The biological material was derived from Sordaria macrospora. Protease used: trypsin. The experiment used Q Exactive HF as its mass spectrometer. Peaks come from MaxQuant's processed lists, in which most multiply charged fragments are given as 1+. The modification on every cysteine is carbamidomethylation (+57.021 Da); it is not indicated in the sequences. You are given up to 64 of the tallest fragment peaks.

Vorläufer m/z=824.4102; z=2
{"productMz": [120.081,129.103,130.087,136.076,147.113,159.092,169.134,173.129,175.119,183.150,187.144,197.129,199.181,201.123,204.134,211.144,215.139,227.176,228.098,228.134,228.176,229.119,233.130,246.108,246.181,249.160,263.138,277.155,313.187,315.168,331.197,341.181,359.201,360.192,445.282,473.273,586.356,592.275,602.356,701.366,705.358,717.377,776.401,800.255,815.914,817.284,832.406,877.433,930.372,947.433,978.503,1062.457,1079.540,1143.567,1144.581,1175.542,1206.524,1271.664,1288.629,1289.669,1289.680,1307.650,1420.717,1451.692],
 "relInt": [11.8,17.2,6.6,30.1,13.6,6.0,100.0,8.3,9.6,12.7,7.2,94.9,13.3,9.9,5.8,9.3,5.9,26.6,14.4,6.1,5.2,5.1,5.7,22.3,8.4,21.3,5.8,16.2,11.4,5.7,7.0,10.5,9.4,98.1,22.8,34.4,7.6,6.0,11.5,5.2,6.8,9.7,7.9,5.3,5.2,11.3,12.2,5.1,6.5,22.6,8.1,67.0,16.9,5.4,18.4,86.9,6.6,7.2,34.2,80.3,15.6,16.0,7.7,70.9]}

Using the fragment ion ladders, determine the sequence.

Precursor record: m/z 824.4102 | charge 2+ | neutral mass 1646.806 Da.

y ions read from the C-terminal end; the starting point is water plus a proton (19.018):
y1 147.113: +128.095 = K
y2 246.181: +99.068 = V
y(n) 602.356: +356.175 = a stretch that the mass alone does not identify
y(n) 717.377: +115.021 = D
y(n) 832.406: +115.029 = D
y(n) 947.433: +115.027 = D
y(n) 1062.457: +115.024 = D
y(n) 1175.542: +113.085 = L/I
y(n) 1288.629: +113.087 = L/I
y(n) 1451.692: +163.063 = Y
The gap from the last y ion to the whole peptide (MH+) is 196.12, which corresponds to possibly P + V (order not shown)

b ladder (N-terminus first), start = proton (1.007):
b2 197.129: +196.122 = possibly P + V (order not shown)
b3 360.192: +163.063 = Y
b4 473.273: +113.081 = L/I
b5 586.356: +113.083 = L/I

That gives (196.122 Da)YLLDDDD(356.175 Da)VK; these steps do not settle the rest. L = Leu or Ile.

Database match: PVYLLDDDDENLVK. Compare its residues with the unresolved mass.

196.122 Da is PV, whose residues add up to 196.121.
356.175 Da is ENL, whose residues add up to 356.170.
Total: 1646.804 Da calculated, 1646.806 Da from the precursor.

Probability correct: 0.99
Ion assignments:
m/z 129.103: y1-H2O
m/z 130.087: y1-NH3
m/z 136.076: Imm-Y
m/z 147.113: y1
m/z 169.134: a2
m/z 197.129: b2
m/z 199.181: int LL-CO
m/z 201.123: int LD-CO
m/z 227.176: int LL
m/z 228.134: int NL
m/z 229.119: int LD
m/z 246.181: y2
m/z 249.160: int YL-CO
m/z 263.138: int VY
m/z 277.155: int YL
m/z 360.192: b3
m/z 445.282: a4
m/z 473.273: b4
m/z 586.356: b5
m/z 602.356: y5
m/z 717.377: y6
m/z 832.406: y7
m/z 947.433: y8
m/z 1062.457: y9
m/z 1175.542: y10
m/z 1288.629: y11
m/z 1451.692: y12